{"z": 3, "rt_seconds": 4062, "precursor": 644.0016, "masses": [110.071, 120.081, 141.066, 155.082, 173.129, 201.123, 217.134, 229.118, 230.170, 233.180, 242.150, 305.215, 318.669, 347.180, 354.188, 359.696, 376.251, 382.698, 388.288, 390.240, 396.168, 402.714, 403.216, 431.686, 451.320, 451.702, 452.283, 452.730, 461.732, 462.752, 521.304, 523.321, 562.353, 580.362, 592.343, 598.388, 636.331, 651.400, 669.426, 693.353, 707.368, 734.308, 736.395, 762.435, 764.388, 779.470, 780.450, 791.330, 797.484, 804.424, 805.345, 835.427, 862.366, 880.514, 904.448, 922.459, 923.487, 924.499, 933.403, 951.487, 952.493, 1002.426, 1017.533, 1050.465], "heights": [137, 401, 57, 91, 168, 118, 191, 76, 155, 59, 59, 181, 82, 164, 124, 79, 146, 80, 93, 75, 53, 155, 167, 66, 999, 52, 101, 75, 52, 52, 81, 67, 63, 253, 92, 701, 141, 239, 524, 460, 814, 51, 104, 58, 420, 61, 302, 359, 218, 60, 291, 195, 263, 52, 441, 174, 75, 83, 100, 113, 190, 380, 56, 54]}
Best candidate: (+304.21)-FS(+79.97)DGAASIQAFK(+304.21)
Certainty: 99%
PTMs: a TMTpro tag on the N-terminus, phosphorylation on S2 and a TMTpro tag on K12; Precursor mass error: -3.3 ppm; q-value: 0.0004; Species: Homo sapiens; Precursor neutral mass: 1928.983 Da
Fragment assignments:
immonium F	120.081
internal-SI-CO	173.129
internal-SI	201.123
internal-IQ	242.150
intact tag	305.215
y1+	451.320
b1+	452.283
b2-H3PO4+	521.304
y2+	598.388
b3-H3PO4+	636.331
y3+	669.426
b4-H3PO4+	693.353
b3+	734.308
b5-H3PO4+	764.388
y4-H2O+	779.470
y4-NH3+	780.450
b4+	791.330
y4+	797.484
b6-H3PO4+	835.427
b5+	862.366
b7-H3PO4+	922.459
b6+	933.403
b7-H2O+	1002.426

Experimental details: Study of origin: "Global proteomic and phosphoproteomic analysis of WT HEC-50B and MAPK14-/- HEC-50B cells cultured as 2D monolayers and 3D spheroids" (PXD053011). Sample organism: Homo sapiens. Proteins were subjected to digestion with trypsin. The instrument was Orbitrap Exploris 480, and the fragmentation method was HCD.